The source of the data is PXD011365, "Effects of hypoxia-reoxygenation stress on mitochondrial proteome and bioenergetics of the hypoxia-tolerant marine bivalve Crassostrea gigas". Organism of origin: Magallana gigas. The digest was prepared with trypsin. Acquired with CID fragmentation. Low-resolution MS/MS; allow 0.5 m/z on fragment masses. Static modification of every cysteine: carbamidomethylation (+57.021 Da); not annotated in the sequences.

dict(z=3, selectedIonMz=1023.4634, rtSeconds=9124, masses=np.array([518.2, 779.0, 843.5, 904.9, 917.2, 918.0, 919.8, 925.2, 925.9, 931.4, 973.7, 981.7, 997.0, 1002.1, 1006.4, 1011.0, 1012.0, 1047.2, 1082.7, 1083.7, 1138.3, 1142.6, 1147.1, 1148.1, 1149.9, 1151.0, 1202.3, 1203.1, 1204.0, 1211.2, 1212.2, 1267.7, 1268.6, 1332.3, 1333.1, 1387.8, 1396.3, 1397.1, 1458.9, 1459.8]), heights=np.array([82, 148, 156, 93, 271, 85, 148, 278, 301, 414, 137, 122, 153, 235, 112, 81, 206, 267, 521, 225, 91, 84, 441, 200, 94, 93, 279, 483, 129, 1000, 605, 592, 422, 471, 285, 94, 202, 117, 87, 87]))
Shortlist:
1. YNQEIQEAM[Oxidation]IFENHYTQYTMETLR (80%)
2. YNQEIQEAMIFENHYTQYTM[Oxidation]ETLR (20%)
Species: Magallana gigas
Neutral mass: 3067.368 Da
Assigned peaks for the leading candidate:
- y4 or b4-NH3, 518.2
- y12++, 779.0
- y13++, 843.5
- y14++, 917.2
- y22+++, 931.4
- y15++, 973.7
- y16++, 1047.2
- y17++, 1082.7
- y9, 1142.6
- y18++, 1147.1
- y19++, 1211.2
- y20++, 1267.7
- y21++, 1332.3
- y22++, 1396.3